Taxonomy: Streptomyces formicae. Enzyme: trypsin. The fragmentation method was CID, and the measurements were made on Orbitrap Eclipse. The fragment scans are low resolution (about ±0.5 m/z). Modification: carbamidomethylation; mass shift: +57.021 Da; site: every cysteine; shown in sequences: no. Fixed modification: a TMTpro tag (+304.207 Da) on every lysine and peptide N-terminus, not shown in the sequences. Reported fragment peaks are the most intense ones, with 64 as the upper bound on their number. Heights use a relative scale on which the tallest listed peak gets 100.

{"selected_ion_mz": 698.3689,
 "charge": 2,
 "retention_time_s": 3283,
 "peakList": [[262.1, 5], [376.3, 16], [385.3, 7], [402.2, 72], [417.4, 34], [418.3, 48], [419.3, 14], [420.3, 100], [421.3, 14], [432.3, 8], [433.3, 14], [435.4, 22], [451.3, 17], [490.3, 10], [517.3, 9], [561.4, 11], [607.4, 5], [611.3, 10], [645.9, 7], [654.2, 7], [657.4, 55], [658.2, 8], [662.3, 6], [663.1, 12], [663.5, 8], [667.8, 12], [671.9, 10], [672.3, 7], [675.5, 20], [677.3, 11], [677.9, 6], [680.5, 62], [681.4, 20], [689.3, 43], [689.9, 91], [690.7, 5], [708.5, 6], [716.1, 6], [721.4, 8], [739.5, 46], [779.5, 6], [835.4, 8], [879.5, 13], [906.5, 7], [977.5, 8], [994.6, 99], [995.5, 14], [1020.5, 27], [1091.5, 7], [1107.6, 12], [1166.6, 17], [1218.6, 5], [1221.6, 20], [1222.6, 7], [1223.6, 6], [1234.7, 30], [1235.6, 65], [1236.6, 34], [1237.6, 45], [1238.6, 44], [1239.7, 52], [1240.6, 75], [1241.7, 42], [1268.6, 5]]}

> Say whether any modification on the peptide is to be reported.
None to report.

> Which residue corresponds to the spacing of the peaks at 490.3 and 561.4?
Observed difference: 71.1. Matching residue: alanine (A). Residue mass: 71.0.

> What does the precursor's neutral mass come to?
(m/z − 1.00728) × 2 = 1394.723 Da.

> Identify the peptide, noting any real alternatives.
ANANGFDLNR
Probability correct: 99%

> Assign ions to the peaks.
b1 = 376.3 | y3-NH3 = 385.3 | y3 = 402.2 | y7++ = 418.3 | b2 = 490.3 | y4 = 517.3 | b3 = 561.4 | b4-H2O = 657.4 | b4 = 675.5 | p-H2O++ = 689.3 | y6 = 721.4 | y7 = 835.4 | b6 = 879.5 | y8 = 906.5 | b7-NH3 = 977.5 | b7 = 994.6 | b7 13C = 995.5 | y9 = 1020.5 | b8 = 1107.6 | b9 = 1221.6 | b9 13C = 1222.6

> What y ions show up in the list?
y3, y4, y6, y7, y8 and y9.

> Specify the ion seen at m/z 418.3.
At m/z 418.3: y7++, corresponding to the last 7 residues (NGFDLNR), charge 2+.

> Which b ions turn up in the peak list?
b1, b2, b3, b4, b6, b7, b8 and b9.